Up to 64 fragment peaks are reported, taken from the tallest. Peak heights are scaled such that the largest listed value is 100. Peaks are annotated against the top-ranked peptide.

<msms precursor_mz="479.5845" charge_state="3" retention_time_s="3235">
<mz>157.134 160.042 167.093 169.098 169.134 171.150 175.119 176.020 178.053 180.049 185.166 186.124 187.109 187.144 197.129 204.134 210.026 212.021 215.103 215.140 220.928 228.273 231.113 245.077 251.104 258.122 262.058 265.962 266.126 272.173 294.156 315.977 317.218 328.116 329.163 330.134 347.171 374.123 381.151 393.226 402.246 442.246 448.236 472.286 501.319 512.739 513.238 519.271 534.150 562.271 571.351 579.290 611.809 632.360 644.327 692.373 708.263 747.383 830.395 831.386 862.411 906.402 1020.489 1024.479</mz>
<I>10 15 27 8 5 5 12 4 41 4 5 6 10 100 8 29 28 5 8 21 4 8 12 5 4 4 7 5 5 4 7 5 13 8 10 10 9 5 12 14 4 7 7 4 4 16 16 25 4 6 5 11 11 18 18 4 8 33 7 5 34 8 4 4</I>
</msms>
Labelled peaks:
mz,ion
187.144,a2
204.134,y2
215.140,b2
644.327,y6
513.238,y9^2 M+1
512.739,y9^2
393.226,VVH[Carbamidomethyl] internal
317.218,y3
381.151,H[Carbamidomethyl]AD internal
611.809,y11^2
187.109,y2-NH3
197.129,b2-H2O
328.116,DPD internal
830.395,y8
562.271,y10^2
186.124,y2-H2O
1024.479,y9
Possible sequences: {"TLVVH[Carbamidomethyl]ADPDDLGK": 0.90}
Modifications: carbamidomethylation on H5
Chemical formula: C62H101N17O22
Calculated monoisotopic mass: 1435.7307 Da
Mass error: +0.7 ppm
Share of listed intensity explained: 39%

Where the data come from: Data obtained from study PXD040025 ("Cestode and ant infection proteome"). The sample material stems from Temnothorax nylanderi. The protease here was trypsin. Instrument used: Q Exactive HF. Fragmentation used: HCD.